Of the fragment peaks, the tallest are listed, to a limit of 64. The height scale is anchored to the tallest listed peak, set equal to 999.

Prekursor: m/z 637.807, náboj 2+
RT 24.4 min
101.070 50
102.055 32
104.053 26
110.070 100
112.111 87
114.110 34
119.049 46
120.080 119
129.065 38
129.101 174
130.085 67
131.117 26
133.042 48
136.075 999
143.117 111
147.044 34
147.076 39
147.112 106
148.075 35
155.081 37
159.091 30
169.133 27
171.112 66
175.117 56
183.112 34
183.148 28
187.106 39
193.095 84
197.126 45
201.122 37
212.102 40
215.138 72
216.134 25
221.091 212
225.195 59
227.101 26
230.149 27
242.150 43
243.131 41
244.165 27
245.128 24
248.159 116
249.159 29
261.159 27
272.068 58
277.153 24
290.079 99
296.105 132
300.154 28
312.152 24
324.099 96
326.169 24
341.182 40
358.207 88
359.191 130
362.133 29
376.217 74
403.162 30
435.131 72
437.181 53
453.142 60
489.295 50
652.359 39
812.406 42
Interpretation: YGLEC(+57.02)YLQTK (99%)
Formula: C57H87N13O18S
Theoretical neutral mass: 1273.6013 Da
Explained intensity: 71%
Order not shown by the fragments: Y1-G2, L3-C5, Y6-L7
Ion assignments: 101.070: imm Q | 102.055: imm E | 129.101: y1-18 | 130.085: y1-17 | 133.042: imm C(cam) | 136.075: imm Y | 143.117: GL-28 internal | 147.112: y1 | 171.112: GL internal | 193.095: a2 | 215.138: LE-28 internal | 221.091: b2 | 230.149: y2-18 | 242.150: LQ internal | 243.131: LE internal | 248.159: y2 | 249.159: YL-28 internal | 272.068: EC(+57.02)-18 internal | 277.153: YL internal | 290.079: EC(+57.02) internal | 296.105: C(+57.02)Y-28 internal | 300.154: GLE internal | 324.099: C(+57.02)Y internal | 358.207: y3-18 | 359.191: y3-17 | 376.217: y3 | 403.162: LEC(+57.02) internal | 435.131: EC(+57.02)Y-18 internal | 437.181: C(+57.02)YL internal | 453.142: EC(+57.02)Y internal | 652.359: y5

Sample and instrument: Organisms in this study: Rattus norvegicus and Clonorchis sinensis. Recorded for this sample: time: adult stage. Protein digestion was performed with trypsin. MS/MS acquired on LTQ Orbitrap Elite.